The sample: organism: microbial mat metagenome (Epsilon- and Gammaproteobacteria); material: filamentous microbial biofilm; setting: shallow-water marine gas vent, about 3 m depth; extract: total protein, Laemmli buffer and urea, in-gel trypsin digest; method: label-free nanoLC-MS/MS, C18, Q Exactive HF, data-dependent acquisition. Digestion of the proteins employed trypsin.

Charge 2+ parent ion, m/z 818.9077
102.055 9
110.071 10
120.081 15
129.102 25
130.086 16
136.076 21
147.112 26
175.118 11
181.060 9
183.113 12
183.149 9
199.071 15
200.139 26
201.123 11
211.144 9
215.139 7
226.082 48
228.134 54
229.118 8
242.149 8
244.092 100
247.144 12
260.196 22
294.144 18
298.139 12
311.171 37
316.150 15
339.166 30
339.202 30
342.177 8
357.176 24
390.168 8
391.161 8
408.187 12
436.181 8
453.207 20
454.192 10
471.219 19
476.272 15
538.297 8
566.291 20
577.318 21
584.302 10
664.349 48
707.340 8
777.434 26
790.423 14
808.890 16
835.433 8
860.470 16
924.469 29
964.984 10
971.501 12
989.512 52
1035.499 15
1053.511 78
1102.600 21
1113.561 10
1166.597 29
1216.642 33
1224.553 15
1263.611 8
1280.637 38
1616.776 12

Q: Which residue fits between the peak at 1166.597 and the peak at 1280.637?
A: It works out to 114.040, which fits asparagine (N) (residue mass 114.043).

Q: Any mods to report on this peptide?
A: Yes. Present: oxidation on M7.

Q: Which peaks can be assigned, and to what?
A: a1 (102.055), y1-H2O (129.102), y1-NH3 (130.086), y1 (147.112), internal IS-H2O (183.113), internal NI-CO (200.139), internal IS (201.123), b2-H2O (226.082), internal NI (228.134), b2 (244.092), y2 (260.196), b3-H2O (339.166), internal NIN (342.177), b3 (357.176), internal IEM[Oxidation] (390.168), b4-H2O (453.207), b4-NH3 (454.192), b4 (471.219), y4 (476.272), b5-H2O (566.291), y5 (577.318), b5 (584.302), y6 (664.349), y7 (777.434), y8-CH4SO (860.470), y8 (924.469), y9-CH4SO (989.512), y9-H2O (1035.499), y9 (1053.511), y10-CH4SO (1102.600), y10 (1166.597), y11-CH4SO (1216.642), y11-NH3 (1263.611), y11 (1280.637)

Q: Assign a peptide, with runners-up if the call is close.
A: ENINIEM[Oxidation]ISTSEIK, 99%

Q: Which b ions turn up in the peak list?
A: b2, b3, b4 and b5.

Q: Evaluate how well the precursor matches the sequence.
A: Calculation gives m/z 818.9086, hence an error of -1.0 ppm.

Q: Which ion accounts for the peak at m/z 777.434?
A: m/z 777.434 is identified as y7, representing the last 7 residues (ISTSEIK), charge 1+.

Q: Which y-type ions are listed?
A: y1, y2, y4, y5, y6, y7, y8, y9, y10 and y11.